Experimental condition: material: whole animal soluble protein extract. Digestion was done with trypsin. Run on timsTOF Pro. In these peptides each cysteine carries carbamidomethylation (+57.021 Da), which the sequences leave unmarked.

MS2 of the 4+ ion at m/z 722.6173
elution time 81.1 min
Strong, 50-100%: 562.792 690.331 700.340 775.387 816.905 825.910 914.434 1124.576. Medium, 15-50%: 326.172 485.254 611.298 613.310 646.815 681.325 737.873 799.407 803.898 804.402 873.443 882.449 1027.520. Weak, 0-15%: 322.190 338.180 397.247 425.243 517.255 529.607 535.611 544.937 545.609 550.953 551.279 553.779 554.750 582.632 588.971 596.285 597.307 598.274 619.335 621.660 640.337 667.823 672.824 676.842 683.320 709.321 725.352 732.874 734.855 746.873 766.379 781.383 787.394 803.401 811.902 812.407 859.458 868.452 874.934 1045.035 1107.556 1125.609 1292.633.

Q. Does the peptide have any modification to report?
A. The answer is no.

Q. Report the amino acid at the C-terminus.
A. R = arginine.

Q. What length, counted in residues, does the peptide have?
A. 25 residues in total.

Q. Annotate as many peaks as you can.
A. y2 (338.180) | y3 (485.254) | y4 (613.310) | y5 (700.340) | y6 (799.407) | y7 (914.434) | y8 (1027.520) | y9 (1124.576) | y9++ (562.792) | y10++ (619.335) | b3 (322.190) | b6 (709.321) | b9++ (554.750) | b10++ (611.298) | b11 (1292.633) | b11++ (646.815) | b12++ (690.331) | b13++ (746.873) | b14++ (775.387) | b14+++ (517.255) | b15++ (825.910) | b16++ (882.449) | b19++ (1045.035) | y4-NH3 (596.285) | y5-NH3 (683.320) | y9-NH3 (1107.556) | y9-H2O++ (553.779) | b12-H2O++ (681.325) | b13-H2O++ (737.873) | b14-H2O++ (766.379) | b15-H2O++ (816.905) | b16-H2O++ (873.443) | internal-PID (326.172) | internal-PIDV (425.243)

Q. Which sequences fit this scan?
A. AIHEEERNELASLGTLPIDVSQFYR, probability 99%